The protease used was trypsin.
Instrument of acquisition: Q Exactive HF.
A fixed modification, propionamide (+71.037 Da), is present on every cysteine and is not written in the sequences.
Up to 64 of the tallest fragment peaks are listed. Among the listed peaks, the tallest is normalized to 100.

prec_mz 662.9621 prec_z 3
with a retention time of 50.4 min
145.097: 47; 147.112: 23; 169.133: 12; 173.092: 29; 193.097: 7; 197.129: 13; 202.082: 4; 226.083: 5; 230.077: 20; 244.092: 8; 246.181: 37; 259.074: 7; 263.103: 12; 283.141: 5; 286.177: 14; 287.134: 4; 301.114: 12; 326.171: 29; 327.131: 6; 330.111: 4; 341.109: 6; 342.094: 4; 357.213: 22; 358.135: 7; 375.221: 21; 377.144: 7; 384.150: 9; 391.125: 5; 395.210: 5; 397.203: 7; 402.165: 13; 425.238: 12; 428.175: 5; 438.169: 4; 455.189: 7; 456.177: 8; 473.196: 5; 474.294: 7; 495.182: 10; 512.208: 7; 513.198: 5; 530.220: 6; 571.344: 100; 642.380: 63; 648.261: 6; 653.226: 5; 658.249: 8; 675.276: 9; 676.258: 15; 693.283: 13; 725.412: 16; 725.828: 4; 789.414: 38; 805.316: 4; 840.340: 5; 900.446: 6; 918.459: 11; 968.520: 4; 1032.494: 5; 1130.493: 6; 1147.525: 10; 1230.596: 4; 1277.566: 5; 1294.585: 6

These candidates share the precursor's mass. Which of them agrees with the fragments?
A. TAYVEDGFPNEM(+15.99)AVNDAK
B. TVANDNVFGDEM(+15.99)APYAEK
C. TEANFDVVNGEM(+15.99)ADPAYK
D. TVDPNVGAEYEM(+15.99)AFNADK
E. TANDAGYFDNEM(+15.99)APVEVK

E - TANDAGYFDNEM(+15.99)APVEVK.

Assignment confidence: 99%
What each peak is: 145.097 = a2+, 147.112 = y1+, 169.133 = int PV-CO, 173.092 = b2+, 197.129 = int PV, 202.082 = int ND-CO, 226.083 = int NE-H2O, 230.077 = int ND, 244.092 = int NE, 246.181 = y2+, 263.103 = int FD, 286.177 = y5++, 287.134 = b3+, 301.114 = int AND, 326.171 = int PVE, 357.213 = y3-H2O+, 358.135 = int NDAG, 375.221 = y3+, 377.144 = int FDN, 384.150 = b4-H2O+, 391.125 = int NEM(+15.99), 395.210 = y7++, 402.165 = b4+, 425.238 = int PVEV, 455.189 = b5-H2O+, 456.177 = b5-NH3+, 473.196 = b5+, 474.294 = y4+, 512.208 = b6-H2O+, 513.198 = b6-NH3+, 530.220 = b6+, 571.344 = y5+, 642.380 = y6+, 675.276 = b7-H2O+, 676.258 = b7-NH3+, 693.283 = b7+, 725.412 = y7-CH4SO+, 789.414 = y7+, 840.340 = b8+, 900.446 = y8-H2O+, 918.459 = y8+, 1032.494 = y9+, 1130.493 = y10-NH3+, 1147.525 = y10+, 1230.596 = y11-CH4SO+, 1277.566 = y11-NH3+, 1294.585 = y11+